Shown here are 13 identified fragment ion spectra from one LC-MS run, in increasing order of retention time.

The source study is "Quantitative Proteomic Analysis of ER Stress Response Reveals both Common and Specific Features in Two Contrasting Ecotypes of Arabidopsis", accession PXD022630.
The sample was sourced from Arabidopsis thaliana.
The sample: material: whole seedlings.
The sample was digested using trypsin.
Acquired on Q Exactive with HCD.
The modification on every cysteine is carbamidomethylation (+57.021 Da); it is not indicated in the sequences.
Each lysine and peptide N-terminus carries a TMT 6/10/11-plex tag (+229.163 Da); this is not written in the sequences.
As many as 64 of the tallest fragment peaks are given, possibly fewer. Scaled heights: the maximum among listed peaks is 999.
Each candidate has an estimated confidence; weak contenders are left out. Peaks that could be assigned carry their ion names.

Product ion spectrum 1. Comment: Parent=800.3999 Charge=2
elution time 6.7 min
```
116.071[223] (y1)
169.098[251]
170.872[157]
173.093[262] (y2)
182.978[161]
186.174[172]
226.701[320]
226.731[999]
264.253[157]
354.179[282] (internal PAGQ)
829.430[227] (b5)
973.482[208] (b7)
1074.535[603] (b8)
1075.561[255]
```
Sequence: QQQQSSGTPAGQGP
Assignment confidence: probable, 90%
Mass error: +0.1 ppm; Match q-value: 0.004

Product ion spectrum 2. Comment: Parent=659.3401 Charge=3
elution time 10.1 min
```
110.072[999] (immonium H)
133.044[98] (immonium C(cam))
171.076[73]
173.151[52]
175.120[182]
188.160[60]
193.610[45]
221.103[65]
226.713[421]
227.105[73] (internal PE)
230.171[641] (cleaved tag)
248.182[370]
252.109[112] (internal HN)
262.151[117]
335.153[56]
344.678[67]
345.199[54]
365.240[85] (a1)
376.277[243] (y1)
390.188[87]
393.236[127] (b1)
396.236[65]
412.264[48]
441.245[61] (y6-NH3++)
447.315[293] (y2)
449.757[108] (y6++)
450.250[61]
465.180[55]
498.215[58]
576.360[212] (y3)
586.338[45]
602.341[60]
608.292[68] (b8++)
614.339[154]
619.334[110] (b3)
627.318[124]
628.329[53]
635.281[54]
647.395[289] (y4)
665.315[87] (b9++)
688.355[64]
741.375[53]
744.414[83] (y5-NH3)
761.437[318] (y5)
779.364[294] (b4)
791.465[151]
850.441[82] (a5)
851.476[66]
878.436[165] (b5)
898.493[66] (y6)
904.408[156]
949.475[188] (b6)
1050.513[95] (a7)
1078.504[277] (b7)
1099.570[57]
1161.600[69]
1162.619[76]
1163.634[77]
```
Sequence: YPECVAEHNAEAK
Assignment confidence: confident, 99%
Mass error: +5.5 ppm; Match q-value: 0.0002

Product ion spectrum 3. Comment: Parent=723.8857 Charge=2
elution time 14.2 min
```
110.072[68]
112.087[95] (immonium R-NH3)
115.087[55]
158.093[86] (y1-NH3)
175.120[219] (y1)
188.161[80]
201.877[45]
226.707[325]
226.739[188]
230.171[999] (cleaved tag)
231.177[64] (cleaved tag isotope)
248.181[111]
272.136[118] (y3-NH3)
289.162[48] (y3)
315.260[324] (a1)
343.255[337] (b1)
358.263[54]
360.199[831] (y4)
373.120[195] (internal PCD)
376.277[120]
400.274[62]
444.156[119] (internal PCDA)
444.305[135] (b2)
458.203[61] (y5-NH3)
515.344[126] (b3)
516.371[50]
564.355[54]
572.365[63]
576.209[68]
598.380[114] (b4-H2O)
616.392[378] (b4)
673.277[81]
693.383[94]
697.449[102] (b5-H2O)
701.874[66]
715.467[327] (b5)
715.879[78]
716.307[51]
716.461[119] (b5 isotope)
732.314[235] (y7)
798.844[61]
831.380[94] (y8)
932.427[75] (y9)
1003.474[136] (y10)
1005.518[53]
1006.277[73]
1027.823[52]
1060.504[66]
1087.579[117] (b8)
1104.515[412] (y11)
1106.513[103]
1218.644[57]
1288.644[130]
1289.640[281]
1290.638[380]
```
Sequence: ITATVPCDAGGR
Assignment confidence: confident, 99%
Mass error: +4.8 ppm; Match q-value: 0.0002

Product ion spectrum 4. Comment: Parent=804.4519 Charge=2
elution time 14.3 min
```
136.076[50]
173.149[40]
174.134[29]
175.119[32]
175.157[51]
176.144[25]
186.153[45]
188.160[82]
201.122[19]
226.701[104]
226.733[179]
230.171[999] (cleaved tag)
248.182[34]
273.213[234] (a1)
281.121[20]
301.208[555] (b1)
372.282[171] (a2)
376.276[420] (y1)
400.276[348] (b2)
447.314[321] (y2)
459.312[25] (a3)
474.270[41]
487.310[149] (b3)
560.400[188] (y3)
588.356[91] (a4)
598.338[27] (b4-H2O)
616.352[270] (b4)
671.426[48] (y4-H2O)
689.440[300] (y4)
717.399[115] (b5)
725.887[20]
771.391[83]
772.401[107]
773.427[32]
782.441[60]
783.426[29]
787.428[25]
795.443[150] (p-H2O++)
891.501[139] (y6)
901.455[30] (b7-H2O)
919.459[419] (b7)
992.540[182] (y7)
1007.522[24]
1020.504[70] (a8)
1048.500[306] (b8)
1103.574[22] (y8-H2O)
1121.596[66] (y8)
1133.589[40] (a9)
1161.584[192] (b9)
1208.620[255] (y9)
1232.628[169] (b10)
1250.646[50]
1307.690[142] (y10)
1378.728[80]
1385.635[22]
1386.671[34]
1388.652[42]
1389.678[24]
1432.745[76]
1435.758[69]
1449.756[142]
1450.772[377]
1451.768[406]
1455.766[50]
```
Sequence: AVSETSDELAK
Assignment confidence: confident, 99%
Mass error: +4.5 ppm; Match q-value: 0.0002

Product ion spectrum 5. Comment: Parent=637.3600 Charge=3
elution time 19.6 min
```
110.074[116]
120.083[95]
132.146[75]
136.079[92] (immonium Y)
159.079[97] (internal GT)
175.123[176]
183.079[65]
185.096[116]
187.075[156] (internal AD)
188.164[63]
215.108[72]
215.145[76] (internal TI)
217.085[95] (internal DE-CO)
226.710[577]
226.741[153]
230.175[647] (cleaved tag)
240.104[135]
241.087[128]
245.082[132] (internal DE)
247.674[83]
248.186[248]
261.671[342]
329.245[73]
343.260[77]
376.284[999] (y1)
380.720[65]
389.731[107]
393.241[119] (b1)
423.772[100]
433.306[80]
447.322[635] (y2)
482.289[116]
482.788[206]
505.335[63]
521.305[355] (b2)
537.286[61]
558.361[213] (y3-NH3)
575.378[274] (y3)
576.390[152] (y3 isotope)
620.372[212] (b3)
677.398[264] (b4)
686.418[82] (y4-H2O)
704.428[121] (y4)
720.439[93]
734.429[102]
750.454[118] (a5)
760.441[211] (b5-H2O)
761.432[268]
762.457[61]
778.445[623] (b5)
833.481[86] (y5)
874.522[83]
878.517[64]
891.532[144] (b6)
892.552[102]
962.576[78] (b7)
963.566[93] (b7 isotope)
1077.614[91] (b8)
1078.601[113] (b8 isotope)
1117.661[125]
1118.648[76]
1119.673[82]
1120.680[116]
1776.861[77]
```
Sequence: YQVGTIADEEQAK
Assignment confidence: confident, 99%
Mass error: +20.0 ppm; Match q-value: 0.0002

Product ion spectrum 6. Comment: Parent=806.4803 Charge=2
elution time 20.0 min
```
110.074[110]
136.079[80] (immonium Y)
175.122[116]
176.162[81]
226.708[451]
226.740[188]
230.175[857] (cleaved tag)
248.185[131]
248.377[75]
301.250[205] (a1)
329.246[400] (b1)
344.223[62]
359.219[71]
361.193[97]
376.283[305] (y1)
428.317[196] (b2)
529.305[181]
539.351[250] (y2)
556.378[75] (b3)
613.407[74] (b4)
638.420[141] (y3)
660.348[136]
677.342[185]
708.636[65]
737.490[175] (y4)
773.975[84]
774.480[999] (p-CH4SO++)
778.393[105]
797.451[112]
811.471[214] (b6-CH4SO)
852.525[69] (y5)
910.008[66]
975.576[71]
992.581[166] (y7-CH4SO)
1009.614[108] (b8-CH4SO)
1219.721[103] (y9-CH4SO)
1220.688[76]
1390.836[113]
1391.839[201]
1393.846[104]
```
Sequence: VVQGM[Oxidation]DVVYK
Assignment confidence: confident, 99%
Mass error: +21.9 ppm; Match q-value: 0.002

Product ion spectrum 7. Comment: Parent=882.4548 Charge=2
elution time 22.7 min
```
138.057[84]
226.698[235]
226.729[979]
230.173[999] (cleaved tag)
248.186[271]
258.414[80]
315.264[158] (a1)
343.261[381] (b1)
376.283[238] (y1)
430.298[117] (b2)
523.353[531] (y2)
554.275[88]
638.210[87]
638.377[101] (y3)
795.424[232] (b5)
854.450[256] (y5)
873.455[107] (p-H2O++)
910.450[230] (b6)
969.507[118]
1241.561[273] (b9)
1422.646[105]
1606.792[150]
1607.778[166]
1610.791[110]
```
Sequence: LSSYDDSEDFK
Assignment confidence: confident, 99%
Mass error: +16.1 ppm; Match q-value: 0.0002

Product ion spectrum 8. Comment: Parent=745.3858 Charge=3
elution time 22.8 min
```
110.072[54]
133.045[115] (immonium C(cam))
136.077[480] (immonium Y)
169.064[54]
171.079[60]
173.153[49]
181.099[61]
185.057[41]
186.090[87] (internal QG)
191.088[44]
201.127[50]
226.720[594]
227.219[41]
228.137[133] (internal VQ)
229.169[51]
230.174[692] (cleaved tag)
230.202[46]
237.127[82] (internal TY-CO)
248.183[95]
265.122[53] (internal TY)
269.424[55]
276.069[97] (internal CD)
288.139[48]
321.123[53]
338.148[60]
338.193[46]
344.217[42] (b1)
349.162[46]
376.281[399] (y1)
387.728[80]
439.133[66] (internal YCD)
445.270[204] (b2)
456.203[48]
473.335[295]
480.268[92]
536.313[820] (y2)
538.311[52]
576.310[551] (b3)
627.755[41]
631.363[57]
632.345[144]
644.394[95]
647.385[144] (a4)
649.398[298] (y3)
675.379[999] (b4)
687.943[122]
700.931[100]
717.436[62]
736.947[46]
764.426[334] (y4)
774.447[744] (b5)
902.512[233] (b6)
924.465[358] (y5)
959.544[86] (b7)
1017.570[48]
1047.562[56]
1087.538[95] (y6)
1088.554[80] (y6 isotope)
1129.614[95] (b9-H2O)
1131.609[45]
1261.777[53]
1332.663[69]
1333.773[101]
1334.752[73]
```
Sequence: NTMVVQGSTYCDICK
Assignment confidence: confident, 99%
Mass error: +18.3 ppm; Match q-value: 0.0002

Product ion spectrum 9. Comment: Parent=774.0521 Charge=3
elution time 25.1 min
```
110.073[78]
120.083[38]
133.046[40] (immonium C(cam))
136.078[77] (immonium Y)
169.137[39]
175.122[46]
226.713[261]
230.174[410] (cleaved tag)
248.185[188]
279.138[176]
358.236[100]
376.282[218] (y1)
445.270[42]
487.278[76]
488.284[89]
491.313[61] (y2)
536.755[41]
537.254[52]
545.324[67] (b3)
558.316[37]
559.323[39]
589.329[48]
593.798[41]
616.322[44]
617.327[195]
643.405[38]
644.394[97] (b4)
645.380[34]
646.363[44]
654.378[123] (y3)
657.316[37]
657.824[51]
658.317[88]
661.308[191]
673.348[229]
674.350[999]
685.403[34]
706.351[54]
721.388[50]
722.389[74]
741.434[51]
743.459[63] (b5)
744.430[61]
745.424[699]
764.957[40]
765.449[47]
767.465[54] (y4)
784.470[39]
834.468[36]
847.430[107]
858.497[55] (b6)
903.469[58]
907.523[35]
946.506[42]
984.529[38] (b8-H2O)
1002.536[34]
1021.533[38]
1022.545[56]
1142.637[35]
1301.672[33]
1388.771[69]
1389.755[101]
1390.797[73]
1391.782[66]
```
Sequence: DVTVVDGSCM[Oxidation]DEIYDK
Assignment confidence: probable, 90%
Mass error: +14.2 ppm; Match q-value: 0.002

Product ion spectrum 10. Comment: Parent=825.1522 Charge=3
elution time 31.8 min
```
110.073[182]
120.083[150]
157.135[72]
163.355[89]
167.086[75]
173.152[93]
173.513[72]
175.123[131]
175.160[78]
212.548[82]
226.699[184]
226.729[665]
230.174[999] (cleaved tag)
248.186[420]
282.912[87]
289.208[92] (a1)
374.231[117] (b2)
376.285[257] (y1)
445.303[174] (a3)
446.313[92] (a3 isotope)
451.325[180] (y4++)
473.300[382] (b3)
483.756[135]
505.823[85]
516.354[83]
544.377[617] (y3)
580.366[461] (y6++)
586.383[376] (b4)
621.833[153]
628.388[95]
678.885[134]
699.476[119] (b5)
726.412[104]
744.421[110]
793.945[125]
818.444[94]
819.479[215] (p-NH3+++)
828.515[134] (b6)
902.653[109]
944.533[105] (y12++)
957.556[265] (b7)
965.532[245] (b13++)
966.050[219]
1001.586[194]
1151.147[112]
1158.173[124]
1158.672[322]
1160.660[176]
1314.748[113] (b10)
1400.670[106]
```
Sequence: SGVIIEEIEDEEKPAK
Assignment confidence: confident, 99%
Mass error: +16.8 ppm; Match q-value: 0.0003

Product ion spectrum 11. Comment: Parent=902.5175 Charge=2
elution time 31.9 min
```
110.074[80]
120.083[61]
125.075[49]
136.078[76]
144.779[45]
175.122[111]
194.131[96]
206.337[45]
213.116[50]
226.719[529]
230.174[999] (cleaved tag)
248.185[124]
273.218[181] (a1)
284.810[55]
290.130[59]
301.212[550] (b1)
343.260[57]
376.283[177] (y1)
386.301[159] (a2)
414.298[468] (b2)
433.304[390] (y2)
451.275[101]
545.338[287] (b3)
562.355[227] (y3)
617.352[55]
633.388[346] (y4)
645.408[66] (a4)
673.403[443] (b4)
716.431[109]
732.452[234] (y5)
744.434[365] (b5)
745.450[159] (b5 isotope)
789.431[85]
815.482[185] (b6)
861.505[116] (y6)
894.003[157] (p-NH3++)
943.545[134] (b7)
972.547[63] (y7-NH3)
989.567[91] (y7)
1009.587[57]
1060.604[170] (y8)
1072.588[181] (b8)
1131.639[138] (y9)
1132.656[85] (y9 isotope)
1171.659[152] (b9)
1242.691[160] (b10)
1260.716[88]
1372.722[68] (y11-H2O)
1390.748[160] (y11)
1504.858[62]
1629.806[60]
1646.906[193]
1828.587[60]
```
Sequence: AIMQAAQEVAEGK
Assignment confidence: confident, 99%
Mass error: +13.2 ppm; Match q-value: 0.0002

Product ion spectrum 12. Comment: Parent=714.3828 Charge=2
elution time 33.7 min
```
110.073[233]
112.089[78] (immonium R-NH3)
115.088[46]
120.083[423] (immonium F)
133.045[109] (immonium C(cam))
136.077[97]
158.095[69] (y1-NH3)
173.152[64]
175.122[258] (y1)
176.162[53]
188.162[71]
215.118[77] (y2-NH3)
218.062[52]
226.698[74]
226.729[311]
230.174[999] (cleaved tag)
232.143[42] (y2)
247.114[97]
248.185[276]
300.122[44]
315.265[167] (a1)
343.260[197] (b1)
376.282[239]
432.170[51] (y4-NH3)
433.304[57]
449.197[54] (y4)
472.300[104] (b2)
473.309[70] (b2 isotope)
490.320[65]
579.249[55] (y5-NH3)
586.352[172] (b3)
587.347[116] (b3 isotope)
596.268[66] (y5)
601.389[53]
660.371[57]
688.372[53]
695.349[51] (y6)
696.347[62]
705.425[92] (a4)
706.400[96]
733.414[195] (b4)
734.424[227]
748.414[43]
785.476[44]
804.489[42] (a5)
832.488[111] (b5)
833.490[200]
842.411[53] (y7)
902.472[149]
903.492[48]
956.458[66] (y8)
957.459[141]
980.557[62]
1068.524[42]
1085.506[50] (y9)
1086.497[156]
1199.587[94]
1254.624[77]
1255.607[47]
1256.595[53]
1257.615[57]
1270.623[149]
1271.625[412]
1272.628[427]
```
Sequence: LENFVFGCGR
Assignment confidence: confident, 99%
Mass error: +19.6 ppm; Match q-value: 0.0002

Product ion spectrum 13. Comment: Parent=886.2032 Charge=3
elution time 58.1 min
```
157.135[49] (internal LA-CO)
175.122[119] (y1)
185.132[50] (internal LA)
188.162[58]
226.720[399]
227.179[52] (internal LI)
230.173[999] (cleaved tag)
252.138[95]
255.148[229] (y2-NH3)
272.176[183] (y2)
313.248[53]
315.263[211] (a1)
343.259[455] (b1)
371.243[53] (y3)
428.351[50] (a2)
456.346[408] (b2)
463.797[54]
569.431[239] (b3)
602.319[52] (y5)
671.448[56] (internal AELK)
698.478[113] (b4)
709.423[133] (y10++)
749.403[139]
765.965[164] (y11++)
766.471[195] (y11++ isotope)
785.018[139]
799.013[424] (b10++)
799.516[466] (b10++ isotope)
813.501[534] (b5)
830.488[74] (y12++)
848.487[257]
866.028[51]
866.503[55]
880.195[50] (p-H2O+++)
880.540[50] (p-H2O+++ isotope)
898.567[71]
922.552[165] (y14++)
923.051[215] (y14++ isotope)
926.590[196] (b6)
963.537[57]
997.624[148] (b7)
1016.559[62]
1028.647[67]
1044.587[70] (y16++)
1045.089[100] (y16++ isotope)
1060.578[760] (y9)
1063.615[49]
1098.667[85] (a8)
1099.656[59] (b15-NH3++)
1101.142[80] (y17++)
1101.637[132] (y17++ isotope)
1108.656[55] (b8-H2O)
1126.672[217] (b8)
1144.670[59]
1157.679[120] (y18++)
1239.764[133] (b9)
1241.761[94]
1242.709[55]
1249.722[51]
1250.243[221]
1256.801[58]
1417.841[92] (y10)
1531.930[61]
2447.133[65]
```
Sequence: LLIEDLAELKPTIFCAVPR
Assignment confidence: confident, 99%
Mass error: +16.5 ppm; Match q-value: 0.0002